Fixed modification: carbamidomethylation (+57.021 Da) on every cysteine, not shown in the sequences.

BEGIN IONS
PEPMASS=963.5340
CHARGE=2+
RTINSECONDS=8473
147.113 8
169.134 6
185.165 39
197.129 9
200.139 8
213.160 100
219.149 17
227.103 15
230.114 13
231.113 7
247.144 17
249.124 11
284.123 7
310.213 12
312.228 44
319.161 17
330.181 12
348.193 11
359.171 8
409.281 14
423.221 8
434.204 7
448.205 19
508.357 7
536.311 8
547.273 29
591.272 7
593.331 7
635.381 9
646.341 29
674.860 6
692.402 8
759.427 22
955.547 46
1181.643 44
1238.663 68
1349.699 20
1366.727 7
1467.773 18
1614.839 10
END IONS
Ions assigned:
213.160 b2+
1238.663 y12+
955.547 y9+
312.228 b3+
1181.643 y11+
185.165 a2+
547.273 y5+
646.341 y6+
759.427 y7+
1349.699 y13-NH3+
448.205 y4+
1467.773 y14+
219.149 int. VF-CO
319.161 y3+
247.144 int. VF
227.103 int. PE
409.281 int. PVIV
230.114 int. TQ
330.181 int. VFT-H2O
310.213 int. PVI
249.124 int. FT
348.193 int. VFT
1614.839 y15+
197.129 int. PV
635.381 int. PEPVIV
147.113 y1+
423.221 int. PEPV
536.311 int. PEPVI
231.113 int. FT-H2O
434.204 int. FTQG
284.123 int. GPE
1366.727 y13+
674.860 y13-H2O++
169.134 int. PV-CO
Interpretation: LVVFTQGPEPVIVVEGDK (99%)
PTMs: none
Calculated monoisotopic mass: 1925.0510 Da
Precursor error: +1.3 ppm
Intensity explained: 94%
Bonds covered: 13 of 17

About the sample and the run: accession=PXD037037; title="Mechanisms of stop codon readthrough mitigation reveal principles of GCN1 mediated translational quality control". The study covers Caenorhabditis elegans and Homo sapiens. Digestion: trypsin. Acquired on Q Exactive HF with HCD.